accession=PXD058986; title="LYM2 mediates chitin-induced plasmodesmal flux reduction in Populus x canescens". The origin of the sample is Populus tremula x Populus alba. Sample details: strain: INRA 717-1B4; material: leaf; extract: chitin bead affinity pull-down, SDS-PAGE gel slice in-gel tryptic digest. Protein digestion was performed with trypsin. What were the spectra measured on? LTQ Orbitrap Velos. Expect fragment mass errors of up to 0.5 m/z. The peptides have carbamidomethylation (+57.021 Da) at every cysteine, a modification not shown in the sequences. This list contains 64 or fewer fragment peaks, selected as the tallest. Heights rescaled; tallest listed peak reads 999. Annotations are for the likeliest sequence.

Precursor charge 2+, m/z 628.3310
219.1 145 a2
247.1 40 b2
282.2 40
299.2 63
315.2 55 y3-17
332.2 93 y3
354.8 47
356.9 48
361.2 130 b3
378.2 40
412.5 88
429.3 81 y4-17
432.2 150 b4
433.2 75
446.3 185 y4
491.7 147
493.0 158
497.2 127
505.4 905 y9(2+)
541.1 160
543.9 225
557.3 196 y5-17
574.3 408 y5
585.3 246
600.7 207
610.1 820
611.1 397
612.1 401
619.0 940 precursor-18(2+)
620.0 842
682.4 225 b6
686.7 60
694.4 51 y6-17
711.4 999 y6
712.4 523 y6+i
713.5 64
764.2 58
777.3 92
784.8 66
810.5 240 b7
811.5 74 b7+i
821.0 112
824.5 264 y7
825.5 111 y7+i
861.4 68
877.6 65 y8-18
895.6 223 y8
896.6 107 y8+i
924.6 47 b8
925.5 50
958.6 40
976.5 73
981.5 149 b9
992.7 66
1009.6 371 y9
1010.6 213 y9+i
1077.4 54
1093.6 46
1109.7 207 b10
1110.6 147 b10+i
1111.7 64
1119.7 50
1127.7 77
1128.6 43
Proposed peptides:
* FVNALHQNGQK - firm
Modified residues: none
Chemical formula: C55H86N18O16
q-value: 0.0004